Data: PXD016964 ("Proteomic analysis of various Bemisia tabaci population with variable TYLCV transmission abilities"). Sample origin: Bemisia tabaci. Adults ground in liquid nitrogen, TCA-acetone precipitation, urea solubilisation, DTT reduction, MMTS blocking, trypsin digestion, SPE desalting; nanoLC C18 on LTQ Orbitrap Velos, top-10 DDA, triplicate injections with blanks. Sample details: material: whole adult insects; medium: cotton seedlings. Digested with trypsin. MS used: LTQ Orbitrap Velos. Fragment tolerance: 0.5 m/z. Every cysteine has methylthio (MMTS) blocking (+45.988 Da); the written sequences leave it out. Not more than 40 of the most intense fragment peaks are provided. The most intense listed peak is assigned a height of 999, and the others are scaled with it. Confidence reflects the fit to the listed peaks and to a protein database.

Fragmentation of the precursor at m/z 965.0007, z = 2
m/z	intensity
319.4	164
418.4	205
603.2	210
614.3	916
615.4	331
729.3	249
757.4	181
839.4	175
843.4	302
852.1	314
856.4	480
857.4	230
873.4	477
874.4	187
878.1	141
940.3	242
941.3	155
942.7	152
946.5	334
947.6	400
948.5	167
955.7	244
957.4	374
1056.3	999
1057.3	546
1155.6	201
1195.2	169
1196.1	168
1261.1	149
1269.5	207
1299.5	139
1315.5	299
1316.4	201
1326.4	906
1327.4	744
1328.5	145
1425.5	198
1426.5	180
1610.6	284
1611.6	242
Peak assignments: 418.4 y4, 603.2 b5, 614.3 y6, 615.4 y6 iso1, 729.3 y7, 757.4 b7-NH3, 843.4 y8, 852.1 y16(2+), 856.4 b8-NH3, 857.4 b8-NH3 iso1, 873.4 b8, 874.4 b8 iso1, 940.3 y9-NH3, 941.3 y9-NH3 iso1, 957.4 y9, 1056.3 y10, 1057.3 y10 iso1, 1155.6 y11, 1269.5 y12, 1315.5 b12, 1316.4 b12 iso1, 1326.4 y13, 1327.4 y13 iso1, 1425.5 y14, 1426.5 y14 iso1, 1610.6 b15, 1611.6 b15 iso1
What it could be:
1) LINYVGNVVNNDPVVGDK, very likely
Monoisotopic mass: 1928.0003 Da | Error: -7.0 ppm | Matched intensity: 79% | Organism: Bemisia tabaci | Residues the ladder does not order: N3-Y4, P13-V14, G16-K18